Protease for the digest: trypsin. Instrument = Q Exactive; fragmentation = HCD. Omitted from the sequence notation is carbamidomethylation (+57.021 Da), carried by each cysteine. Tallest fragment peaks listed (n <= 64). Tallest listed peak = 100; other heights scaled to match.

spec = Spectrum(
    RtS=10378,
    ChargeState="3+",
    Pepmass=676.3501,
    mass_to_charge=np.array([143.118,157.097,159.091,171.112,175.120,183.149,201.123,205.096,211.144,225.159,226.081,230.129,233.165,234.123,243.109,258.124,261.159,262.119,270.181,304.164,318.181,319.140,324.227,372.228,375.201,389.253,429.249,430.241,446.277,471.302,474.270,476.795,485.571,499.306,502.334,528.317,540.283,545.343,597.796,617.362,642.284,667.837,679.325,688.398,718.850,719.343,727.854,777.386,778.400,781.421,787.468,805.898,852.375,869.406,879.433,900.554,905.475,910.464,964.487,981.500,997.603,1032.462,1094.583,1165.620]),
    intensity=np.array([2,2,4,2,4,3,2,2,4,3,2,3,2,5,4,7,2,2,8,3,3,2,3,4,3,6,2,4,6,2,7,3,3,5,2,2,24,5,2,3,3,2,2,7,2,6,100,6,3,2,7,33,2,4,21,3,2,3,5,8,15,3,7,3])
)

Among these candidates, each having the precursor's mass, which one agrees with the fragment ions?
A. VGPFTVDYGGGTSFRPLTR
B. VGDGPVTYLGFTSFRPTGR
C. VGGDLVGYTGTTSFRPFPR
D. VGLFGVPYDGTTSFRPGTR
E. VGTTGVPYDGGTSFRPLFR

It is D, VGLFGVPYDGTTSFRPGTR. Ion matches (b and y): 5 for A, 4 for B, 4 for C, 13 for D and 3 for E.

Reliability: firm, 99%
Fragment matches: 143.118 GL-CO internal, 157.097 b2, 171.112 GL internal, 175.120 y1, 205.096 FG internal, 233.165 LF-CO internal, 261.159 LF internal, 270.181 b3, 304.164 FGV internal, 318.181 GLF internal, 375.201 GLFG internal, 430.241 y4, 446.277 a5, 474.270 b5, 540.283 y10^2, 597.796 y11^2, 679.325 y12^2, 718.850 y13-H2O^2, 719.343 y13-NH3^2, 727.854 y13^2, 777.386 y14^2, 805.898 y15^2, 879.433 y16^2, 964.487 y18^2